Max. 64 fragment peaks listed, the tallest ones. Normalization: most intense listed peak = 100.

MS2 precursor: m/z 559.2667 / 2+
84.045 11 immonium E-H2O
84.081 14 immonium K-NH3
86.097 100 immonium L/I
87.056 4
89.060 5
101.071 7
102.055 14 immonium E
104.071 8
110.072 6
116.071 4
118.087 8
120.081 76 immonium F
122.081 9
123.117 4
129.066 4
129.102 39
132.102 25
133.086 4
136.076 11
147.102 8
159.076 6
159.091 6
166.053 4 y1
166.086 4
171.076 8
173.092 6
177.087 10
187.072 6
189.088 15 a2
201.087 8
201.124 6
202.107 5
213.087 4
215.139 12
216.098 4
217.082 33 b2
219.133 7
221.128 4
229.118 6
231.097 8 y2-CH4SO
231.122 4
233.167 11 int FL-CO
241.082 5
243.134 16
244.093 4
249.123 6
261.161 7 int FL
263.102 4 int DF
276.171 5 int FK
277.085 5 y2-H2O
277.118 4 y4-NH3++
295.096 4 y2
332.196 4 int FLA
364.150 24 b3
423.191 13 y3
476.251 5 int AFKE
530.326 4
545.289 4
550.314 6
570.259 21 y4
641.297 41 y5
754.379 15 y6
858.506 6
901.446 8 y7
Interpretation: TDFLAFKEM[Oxidation]
Confidence in the match: 0.99
Mass error: +2.4 ppm
Intensity explained: 60%
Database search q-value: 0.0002
Protein's organism: Homo sapiens

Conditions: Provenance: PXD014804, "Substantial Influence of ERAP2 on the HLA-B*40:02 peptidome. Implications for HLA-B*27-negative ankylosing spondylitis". Organism(s): Homo sapiens. Sample details: strain: HMy2.C1R transfected with HLA-B*40:02; material: B lymphoblastoid cells; extract: HLA class I-bound peptides (W6/32 immunoaffinity, acid elution). No protease digestion was performed before the peptides were measured. Precursors were fragmented using HCD; instrument: Q Exactive.